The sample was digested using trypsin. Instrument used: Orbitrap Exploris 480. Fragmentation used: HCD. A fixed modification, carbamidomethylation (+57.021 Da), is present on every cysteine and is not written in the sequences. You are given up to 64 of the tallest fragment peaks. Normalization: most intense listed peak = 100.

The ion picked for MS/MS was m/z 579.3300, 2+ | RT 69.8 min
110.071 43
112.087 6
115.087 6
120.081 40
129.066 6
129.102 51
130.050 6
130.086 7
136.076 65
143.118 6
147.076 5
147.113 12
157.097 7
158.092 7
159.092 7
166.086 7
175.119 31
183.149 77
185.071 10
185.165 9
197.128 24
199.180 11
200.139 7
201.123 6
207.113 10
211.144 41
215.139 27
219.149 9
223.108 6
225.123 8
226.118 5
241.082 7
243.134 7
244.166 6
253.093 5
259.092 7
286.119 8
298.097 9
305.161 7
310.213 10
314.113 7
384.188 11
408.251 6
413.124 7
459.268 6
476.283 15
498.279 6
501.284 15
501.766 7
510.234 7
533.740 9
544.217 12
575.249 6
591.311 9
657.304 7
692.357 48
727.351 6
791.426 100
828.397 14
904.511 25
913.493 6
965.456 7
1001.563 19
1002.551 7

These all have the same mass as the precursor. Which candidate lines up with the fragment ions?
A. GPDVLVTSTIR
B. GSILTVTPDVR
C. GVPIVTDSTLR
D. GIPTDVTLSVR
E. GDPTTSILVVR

Result: C, GVPIVTDSTLR.

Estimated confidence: confident, 99%
Fragment ions: 175.119 = y1, 476.283 = y4, 591.311 = y5, 692.357 = y6, 791.426 = y7, 904.511 = y8, 1001.563 = y9, 501.284 = y9++, 157.097 = b2, 158.092 = y1-NH3, 129.102 = a2, 310.213 = internal-VPI, 112.087 = imm R-NH3